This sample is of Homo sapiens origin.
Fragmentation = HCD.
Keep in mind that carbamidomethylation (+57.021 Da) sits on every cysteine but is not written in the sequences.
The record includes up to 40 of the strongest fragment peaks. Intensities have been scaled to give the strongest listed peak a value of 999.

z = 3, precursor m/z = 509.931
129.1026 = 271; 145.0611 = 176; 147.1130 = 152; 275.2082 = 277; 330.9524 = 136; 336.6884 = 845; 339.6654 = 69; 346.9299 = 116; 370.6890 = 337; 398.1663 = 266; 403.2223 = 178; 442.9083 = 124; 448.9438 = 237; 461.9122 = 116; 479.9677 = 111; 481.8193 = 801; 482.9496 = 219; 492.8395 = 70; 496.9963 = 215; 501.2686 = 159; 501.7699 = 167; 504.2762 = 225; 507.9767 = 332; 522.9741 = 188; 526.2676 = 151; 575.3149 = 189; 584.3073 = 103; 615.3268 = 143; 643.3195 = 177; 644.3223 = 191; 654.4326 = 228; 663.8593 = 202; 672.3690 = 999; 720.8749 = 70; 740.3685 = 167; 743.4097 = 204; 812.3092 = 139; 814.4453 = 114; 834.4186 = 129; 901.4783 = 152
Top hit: SGGPGGLTSAAPAGGDKK (firm)
Elemental formula: C63H106N20O24; Explained intensity: 53%; Cleavages seen: 13 of 17; Taxon: Homo sapiens; Order not fixed by the main ion series: G5-L7, G14-D16
Ion assignments: y1-18 at 129.1026, b2 at 145.0611, y1 at 147.1130, y2 at 275.2082, y7^2 at 336.6884, int(PAGGD) at 398.1663, y15^3 at 442.9083, y16^3 at 461.9122, y11^2 at 501.7699, y5 at 504.2762, b7 at 526.2676, y6 at 575.3149, y14^2 at 615.3268, y15^2 at 663.8593, y7 at 672.3690, y17^2 at 720.8749, y8 at 743.4097, y9 at 814.4453, y10 at 901.4783